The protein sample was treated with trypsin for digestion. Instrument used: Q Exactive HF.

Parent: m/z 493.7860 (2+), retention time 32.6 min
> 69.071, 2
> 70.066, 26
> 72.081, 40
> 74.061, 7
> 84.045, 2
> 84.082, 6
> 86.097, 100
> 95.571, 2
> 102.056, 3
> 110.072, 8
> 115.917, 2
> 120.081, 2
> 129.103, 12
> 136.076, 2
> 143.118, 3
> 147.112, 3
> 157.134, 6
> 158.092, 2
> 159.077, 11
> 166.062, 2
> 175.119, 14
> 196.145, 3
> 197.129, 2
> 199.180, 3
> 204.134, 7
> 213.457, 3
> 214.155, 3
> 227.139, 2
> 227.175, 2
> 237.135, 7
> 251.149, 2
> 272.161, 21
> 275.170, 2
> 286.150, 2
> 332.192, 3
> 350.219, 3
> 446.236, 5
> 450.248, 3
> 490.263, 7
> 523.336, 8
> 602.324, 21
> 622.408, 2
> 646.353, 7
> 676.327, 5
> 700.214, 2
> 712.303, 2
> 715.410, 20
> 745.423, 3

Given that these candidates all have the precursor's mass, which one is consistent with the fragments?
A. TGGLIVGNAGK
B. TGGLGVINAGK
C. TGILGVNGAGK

The answer is C, TGILGVNGAGK.

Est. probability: 99%
Peak annotations:
Imm-V: 72.081
a1: 74.061
Imm-K-NH3: 84.082
Imm-L/I: 86.097
y1-H2O: 129.103
y1: 147.112
b2: 159.077
internal IL-CO: 199.180
y2: 204.134
internal IL: 227.175
b3: 272.161
y3: 275.170
y4: 332.192
y5: 446.236
y7: 602.324
y8: 715.410